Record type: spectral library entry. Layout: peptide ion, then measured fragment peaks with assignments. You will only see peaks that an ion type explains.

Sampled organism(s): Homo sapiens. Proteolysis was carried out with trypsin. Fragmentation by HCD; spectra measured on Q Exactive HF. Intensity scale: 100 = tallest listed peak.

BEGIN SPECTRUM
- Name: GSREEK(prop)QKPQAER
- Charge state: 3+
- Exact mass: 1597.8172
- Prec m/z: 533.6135
158.092 / 2.7 = y1-NH3
175.119 / 18.3 = y1
226.117 / 3.8 = internal PQ
292.144 / 2.7 = y5-NH3 2+
300.659 / 20.7 = y5 2+
313.185 / 2.2 = internal K(prop)Q
363.182 / 3.1 = b6-H2O 2+
364.704 / 2.3 = y6 2+
372.185 / 4.6 = b6 2+
375.195 / 5.8 = y3
430.200 / 2.2 = b4
491.753 / 3.6 = b8-NH3 2+
503.260 / 8.4 = y4
520.790 / 3.2 = y8 2+
527.604 / 5.1 = parent-H2O 3+
527.939 / 12.3 = parent-NH3 3+
531.252 / 3.3 = a5
548.786 / 2.8 = b9 2+
559.247 / 13.0 = b5
583.280 / 4.2 = y5-NH3
600.310 / 100.0 = y5
712.855 / 3.0 = b12 2+
715.368 / 3.5 = a6
725.358 / 2.5 = b6-H2O
728.405 / 11.8 = y6
743.370 / 25.7 = b6
856.452 / 3.8 = y7
871.429 / 32.7 = b7
999.520 / 11.9 = b8
END SPECTRUM
Estimated probability: 0.90

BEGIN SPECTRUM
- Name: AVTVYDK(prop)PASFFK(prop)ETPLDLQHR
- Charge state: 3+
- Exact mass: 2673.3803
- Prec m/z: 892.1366
201.124 / 17.1 = internal VT
254.150 / 55.6 = b3-H2O
272.160 / 39.9 = b3
282.184 / 16.8 = internal K(prop)P
300.158 / 14.6 = internal DK(prop)
312.180 / 15.2 = y2
332.198 / 7.9 = internal FK(prop)
353.219 / 36.8 = b4-H2O
371.233 / 7.5 = b4
439.747 / 10.0 = y7 2+
440.243 / 14.8 = y3
463.218 / 25.1 = internal YDK(prop)
553.324 / 38.5 = y4
668.355 / 15.7 = y5
734.391 / 11.7 = internal PASFFK(prop)
781.443 / 7.4 = y6
837.436 / 7.6 = y13 2+
864.432 / 11.8 = y14-NH3 2+
878.487 / 100.0 = y7
912.483 / 9.8 = b8-H2O
921.486 / 71.2 = y15 2+
979.529 / 50.6 = y8
1013.537 / 28.9 = y16 2+
1071.072 / 13.6 = y17 2+
1090.575 / 8.0 = y9-H2O
1108.578 / 48.3 = y9
1143.596 / 8.0 = y18-H2O 2+
1152.601 / 18.3 = y18 2+
1292.699 / 30.4 = y10
1439.787 / 29.3 = y11
1586.847 / 11.4 = y12
1587.851 / 15.5 = y12 13C
1673.865 / 10.3 = y13
1841.981 / 24.6 = y15
END SPECTRUM
Estimated probability: 0.90

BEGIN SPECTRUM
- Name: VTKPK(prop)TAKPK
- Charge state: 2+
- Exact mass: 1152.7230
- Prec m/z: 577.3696
84.082 / 13.9 = imm K-NH3
101.107 / 2.3 = imm K
129.103 / 100.0 = y1-H2O
147.113 / 4.2 = y1
173.129 / 10.2 = a2
201.124 / 8.2 = b2
226.156 / 9.0 = y2-H2O
244.166 / 35.1 = y2
311.206 / 2.1 = b3-H2O
383.228 / 6.9 = b7-NH3 2+
404.256 / 3.8 = y7-H2O 2+
413.264 / 18.1 = y7 2+
454.267 / 10.3 = internal PK(prop)TA
468.307 / 5.2 = y8-H2O 2+
468.803 / 5.7 = y8-NH3 2+
477.313 / 24.5 = y8 2+
527.838 / 9.0 = y9 2+
544.345 / 4.9 = y5
568.361 / 3.7 = parent-H2O 2+
582.362 / 21.0 = internal PK(prop)TAK
710.461 / 5.1 = y6-H2O
711.436 / 3.1 = b6
728.457 / 3.5 = y6
782.466 / 2.7 = b7
807.518 / 4.3 = y7-H2O
808.497 / 2.4 = y7-NH3
825.522 / 77.2 = y7
910.569 / 7.8 = b8
953.623 / 8.1 = y8
END SPECTRUM
Estimated probability: 0.90

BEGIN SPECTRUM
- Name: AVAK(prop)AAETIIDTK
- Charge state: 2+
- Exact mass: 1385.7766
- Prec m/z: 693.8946
129.103 / 55.0 = y1-H2O
143.118 / 45.7 = a2
147.113 / 10.3 = y1
171.113 / 38.3 = b2
242.151 / 12.8 = b3
248.161 / 26.8 = y2
276.167 / 9.3 = b6-NH3 2+
327.203 / 28.3 = internal AK(prop)A
355.237 / 8.9 = internal VAK(prop)
363.188 / 21.5 = y3
398.243 / 6.9 = internal AK(prop)AA
426.273 / 13.8 = b4
476.273 / 21.9 = y4
497.313 / 6.7 = b5
573.326 / 11.6 = y10 2+
589.360 / 7.5 = y5
690.406 / 17.5 = y6
819.452 / 17.4 = y7
890.485 / 58.1 = y8
961.523 / 100.0 = y9
1145.639 / 16.1 = y10
1216.682 / 20.5 = y11
END SPECTRUM
Estimated probability: 0.90